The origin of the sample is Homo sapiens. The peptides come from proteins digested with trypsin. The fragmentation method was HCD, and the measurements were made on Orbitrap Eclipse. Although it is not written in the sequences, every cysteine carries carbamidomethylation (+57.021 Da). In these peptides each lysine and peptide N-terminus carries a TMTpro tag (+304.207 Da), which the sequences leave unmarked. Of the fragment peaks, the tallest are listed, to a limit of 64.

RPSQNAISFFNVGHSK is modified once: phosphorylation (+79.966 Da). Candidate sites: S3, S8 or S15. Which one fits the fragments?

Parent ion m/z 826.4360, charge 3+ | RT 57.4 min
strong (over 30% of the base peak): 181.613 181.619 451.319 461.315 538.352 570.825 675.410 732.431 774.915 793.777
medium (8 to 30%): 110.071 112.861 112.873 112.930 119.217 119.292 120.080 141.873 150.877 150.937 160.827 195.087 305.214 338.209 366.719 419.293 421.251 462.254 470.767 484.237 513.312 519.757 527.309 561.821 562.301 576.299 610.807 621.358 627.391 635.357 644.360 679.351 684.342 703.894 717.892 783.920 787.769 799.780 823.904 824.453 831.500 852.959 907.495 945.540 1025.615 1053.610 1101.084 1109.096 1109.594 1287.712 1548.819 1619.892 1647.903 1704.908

S3 is the modified position, so the peptide reads RPS(+79.97)QNAISFFNVGHSK. When tested against b5²⁺ at 484.237, b6²⁺ at 519.757 and b7²⁺ at 576.299, the placement at S3 holds and the placement at S8 does not. The site that agrees with y2 at 538.352, y3 at 675.410 and y4 at 732.431 is S3 and not S15.

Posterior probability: 99%
Matched peaks: Imm-H at 110.071; Imm-F at 120.080; GH internal at 195.087; intact tag at 305.214; y3²⁺ at 338.209; y4²⁺ at 366.719; y1 at 451.319; b1 at 461.315; b6-H3PO4²⁺ at 470.767; b5²⁺ at 484.237; b6²⁺ at 519.757; b7-H3PO4²⁺ at 527.309; y2 at 538.352; b8-H3PO4²⁺ at 570.825; b7²⁺ at 576.299; b8-H2O²⁺ at 610.807; b3-H3PO4 at 627.391; b9-H3PO4²⁺ at 644.360; y3 at 675.410; b9-H2O²⁺ at 684.342; b10-H3PO4²⁺ at 717.892; y4 at 732.431; b11-H3PO4²⁺ at 774.915; precursor-H3PO4³⁺ at 793.777; b11²⁺ at 823.904; b12-H3PO4²⁺ at 824.453; y5 at 831.500; b13-H3PO4²⁺ at 852.959; y6 at 945.540; b7-H3PO4 at 1053.610; b9-H3PO4 at 1287.712; b11-H3PO4 at 1548.819; b12-H3PO4 at 1647.903; b13-H3PO4 at 1704.908